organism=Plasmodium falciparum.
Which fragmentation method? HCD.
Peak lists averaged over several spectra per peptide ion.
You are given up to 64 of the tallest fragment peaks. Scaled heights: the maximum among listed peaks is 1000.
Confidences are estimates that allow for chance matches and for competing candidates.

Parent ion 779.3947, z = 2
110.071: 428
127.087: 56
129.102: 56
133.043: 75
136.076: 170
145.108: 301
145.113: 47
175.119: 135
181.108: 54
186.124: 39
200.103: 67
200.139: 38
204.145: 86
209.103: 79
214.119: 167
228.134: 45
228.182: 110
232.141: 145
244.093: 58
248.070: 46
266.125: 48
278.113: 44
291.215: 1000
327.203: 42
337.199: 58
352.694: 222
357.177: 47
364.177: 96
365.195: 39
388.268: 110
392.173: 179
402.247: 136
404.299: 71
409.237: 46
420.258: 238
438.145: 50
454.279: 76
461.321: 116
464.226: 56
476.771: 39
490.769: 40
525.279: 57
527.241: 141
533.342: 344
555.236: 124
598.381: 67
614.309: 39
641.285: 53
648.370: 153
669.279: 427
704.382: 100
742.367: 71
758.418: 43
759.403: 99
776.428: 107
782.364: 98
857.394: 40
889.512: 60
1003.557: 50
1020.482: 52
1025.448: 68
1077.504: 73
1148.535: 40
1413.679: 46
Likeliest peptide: [+144.1021]-SC[+57.0215]YNIQDLEK[+144.1021] (high)
PTMs: an iTRAQ 4-plex tag on the N-terminus, carbamidomethylation on C2 and an iTRAQ 4-plex tag on K10 | Calculated monoisotopic mass: 1556.7748 Da | Cleavages seen: 9 of 9 | Stretches of unproven order: none
Fragment annotation:
291.215 y1
420.258 y2
533.342 y3
648.370 y4
776.428 y5
889.512 y6
1003.557 y7
232.141 b1
392.173 b2
555.236 b3
669.279 b4
782.364 b5
1025.448 b7
402.247 y2-H2O
758.418 y5-H2O
759.403 y5-NH3
204.145 a1
364.177 a2
527.241 a3
641.285 a4
200.139 int NI-CO
228.134 int NI
244.093 int QD
278.113 int YN
357.177 int IQD
438.145 int C[+57.0215]YN
133.043 C(cam) immonium
136.076 Y immonium
145.108 tag ion